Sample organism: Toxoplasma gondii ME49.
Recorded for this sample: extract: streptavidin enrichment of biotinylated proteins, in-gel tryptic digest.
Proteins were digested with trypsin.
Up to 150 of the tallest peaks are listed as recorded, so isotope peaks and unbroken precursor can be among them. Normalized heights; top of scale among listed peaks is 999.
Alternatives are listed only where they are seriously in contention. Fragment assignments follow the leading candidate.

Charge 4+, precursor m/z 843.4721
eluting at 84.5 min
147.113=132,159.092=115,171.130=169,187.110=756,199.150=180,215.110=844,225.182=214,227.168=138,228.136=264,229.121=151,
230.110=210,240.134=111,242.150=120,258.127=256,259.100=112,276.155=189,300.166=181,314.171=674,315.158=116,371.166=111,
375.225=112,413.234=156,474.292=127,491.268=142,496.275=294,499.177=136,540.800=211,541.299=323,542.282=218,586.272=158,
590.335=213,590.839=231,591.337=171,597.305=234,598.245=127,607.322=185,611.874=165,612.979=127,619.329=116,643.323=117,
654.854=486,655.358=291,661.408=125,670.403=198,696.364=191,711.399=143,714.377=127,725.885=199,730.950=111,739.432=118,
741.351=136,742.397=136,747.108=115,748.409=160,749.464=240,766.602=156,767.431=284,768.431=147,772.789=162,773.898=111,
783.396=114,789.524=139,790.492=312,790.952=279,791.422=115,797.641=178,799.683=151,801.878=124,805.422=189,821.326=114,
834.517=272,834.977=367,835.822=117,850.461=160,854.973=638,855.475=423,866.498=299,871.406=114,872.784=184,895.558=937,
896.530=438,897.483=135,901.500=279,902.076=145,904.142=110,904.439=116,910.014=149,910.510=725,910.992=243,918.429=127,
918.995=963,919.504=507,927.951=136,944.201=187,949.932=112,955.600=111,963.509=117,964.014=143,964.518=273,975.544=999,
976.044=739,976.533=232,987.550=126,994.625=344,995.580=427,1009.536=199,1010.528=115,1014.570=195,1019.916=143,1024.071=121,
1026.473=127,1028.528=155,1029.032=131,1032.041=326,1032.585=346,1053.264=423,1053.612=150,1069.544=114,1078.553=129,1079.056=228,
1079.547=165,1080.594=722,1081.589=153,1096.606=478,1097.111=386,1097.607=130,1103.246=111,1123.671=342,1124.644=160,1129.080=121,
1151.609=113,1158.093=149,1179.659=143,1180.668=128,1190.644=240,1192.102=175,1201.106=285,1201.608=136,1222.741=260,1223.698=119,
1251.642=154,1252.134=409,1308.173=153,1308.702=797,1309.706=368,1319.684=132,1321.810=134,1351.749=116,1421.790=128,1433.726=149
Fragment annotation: y1 +K at 147.113 | y2 +E at 276.155 | y3 +V at 375.225 | y4 +V at 474.292 | y8 at 895.558 | y9 +V at 994.625 | y10 +E at 1123.671 | y11 +V at 1222.741 | y11 2+ at 611.874 | y12 +V at 1321.810 | y12 2+ at 661.408 | y15 2+ +EEE at 854.973 | y16 2+ +Q at 918.995 | y17 2+ +L at 975.544 | y19 2+ +EI at 1096.606 | b3 +DVV at 314.171 | b5 +VE at 542.282 | b7 +KP at 767.431 | b10 +LEA at 1080.594 | b10 2+ at 540.800 | b11 +V at 1179.659 | b11 2+ at 590.335 | b12 +E at 1308.702 | b12 2+ at 654.854 | b13 +I at 1421.790 | b13 2+ at 711.399 | b28 3+ at 1032.585 | b9-H2O 2+ at 496.275 | a2 at 187.110 | a7 at 739.432 | int. LQ at 242.150 | b11 2+ iso1 at 590.839 | b11 2+ iso2 at 591.337 | b12 2+ iso1 at 655.358 | b7 iso1 at 768.431 | y15 2+ iso1 at 855.475 | y16 2+ iso1 at 919.504 | y17 2+ iso1 at 976.044 | b10 iso1 at 1081.589 | y19 2+ iso1 at 1097.111 | y19 2+ iso2 at 1097.607 | b11 iso1 at 1180.668 | b12 iso1 at 1309.706
Suggested sequence: DVVVEKPLEAVEILQEEEVVEVPKPVVVEK, probability 0.99
Mods: none; Elemental formula: C153H256N34O50; Precursor error: +1.7 ppm; Intensity explained: 43%; Bond coverage: 18 of 29; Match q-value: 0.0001